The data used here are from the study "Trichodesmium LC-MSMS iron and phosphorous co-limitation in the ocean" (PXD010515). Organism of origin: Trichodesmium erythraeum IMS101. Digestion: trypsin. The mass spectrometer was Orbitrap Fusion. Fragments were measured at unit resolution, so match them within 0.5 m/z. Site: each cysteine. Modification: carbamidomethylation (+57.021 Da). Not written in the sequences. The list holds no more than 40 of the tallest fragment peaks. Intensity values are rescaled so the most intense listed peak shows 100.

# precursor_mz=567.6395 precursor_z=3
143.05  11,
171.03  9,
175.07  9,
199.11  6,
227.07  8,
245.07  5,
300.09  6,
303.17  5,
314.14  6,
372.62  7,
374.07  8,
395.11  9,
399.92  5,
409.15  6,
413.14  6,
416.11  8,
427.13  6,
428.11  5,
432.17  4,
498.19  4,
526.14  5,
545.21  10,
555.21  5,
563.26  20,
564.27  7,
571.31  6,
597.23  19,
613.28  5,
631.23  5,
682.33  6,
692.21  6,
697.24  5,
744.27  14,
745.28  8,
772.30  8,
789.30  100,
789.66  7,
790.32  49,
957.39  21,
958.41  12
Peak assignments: 143.05 -> a2, 171.03 -> b2, 175.07 -> y1, 300.09 -> b3, 303.17 -> y3, 395.11 -> b4-H2O or y7++, 413.14 -> b4, 416.11 -> y4, 498.19 -> a5, 526.14 -> b5, 545.21 -> y5-H2O, 563.26 -> y5, 564.27 -> y5 13C, 597.23 -> b6, 744.27 -> b7, 745.28 -> b7 13C, 772.30 -> y7-NH3, 789.30 -> y7, 957.39 -> y9, 958.41 -> y9 13C
Shortlist:
1. VAELLAM(ox)PAPEFIGAR (99%)
PTMs: oxidation on M7 | Formula: C77H125N19O22S | Monoisotopic mass: 1699.8967 Da | Backbone bonds with an ion: 11 of 15 | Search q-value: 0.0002 | Species: Trichodesmium erythraeum | Precursor neutral mass: 1699.897 Da